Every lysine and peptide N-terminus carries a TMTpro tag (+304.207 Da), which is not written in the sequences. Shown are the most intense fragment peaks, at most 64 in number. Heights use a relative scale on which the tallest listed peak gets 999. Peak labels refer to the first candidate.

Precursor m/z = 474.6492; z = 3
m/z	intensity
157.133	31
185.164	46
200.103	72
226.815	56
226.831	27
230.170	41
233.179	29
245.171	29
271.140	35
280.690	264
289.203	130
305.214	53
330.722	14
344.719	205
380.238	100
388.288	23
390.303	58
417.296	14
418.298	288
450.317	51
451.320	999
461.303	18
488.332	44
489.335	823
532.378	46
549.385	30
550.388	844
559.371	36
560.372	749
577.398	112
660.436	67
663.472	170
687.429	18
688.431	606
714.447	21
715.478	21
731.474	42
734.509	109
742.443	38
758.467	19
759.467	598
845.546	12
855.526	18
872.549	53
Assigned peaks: {"internal AQ": 200.103, "internal AAQ": 271.140, "intact tag": 305.214, "a1": 390.303, "b1": 418.298, "y1": 451.320, "b2": 489.335, "a3": 532.378, "y2": 550.388, "b3": 560.372, "a4": 660.436, "y3": 663.472, "b4": 688.431, "a5": 731.474, "y4": 734.509, "b5-NH3": 742.443, "b5": 759.467, "y5-NH3": 845.546, "b6-NH3": 855.526, "b6": 872.549}
Best match: IAAQALVK (confidence 99%)
PTMs: only the fixed ones
Calculated monoisotopic mass: 1420.9263 Da
Mass error: -0.4 ppm
Share of listed intensity explained: 80%
Backbone bonds with an ion: 7 of 7
Residues the ladder does not order: none

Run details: For digestion, trypsin was used. MS used: Orbitrap Fusion Lumos.